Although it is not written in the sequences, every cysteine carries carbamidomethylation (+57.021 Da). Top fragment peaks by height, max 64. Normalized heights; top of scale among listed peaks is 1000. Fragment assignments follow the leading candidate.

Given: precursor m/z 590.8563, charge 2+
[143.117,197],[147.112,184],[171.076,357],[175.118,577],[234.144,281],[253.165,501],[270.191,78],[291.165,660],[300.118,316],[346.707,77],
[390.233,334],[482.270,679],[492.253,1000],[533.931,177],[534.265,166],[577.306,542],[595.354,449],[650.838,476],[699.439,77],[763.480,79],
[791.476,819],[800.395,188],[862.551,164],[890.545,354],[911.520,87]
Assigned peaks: 147.112 (y1 +K), 234.144 (y2 +S), 291.165 (y3 +G), 390.233 (y4 +V), 699.439 (y7 +IPV), 911.520 (y9 +PD), 270.191 (b2 +LR), 482.270 (b4 +PD), 595.354 (b5 +I), 346.707 (b6^2 +P), 791.476 (b7 +V), 890.545 (b8 +V), 253.165 (b2-NH3), 763.480 (a7), 862.551 (a8)
Leading candidate: LRPDIPVVGSK
Assignment confidence: 0.50
Also possible: LRPDLPVVGSK (prob. 0.50)

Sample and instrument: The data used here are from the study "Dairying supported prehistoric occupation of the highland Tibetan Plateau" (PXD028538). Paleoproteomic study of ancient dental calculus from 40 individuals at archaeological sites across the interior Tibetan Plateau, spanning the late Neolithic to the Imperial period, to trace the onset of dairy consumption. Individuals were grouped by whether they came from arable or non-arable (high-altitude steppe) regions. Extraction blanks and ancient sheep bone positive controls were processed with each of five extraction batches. Calculus demineralized in EDTA, SP3 protocol (GuHCl, TCEP, CAA, magnetic beads), trypsin digestion, C18 StageTip desalting; nanoACQUITY C18 HSS T3 nanoLC, Q Exactive DDA top-12 HCD, positive mode. Sample conditions: extract: SP3 protein extraction, tryptic peptides. The protease here was trypsin. Recorded on Q Exactive.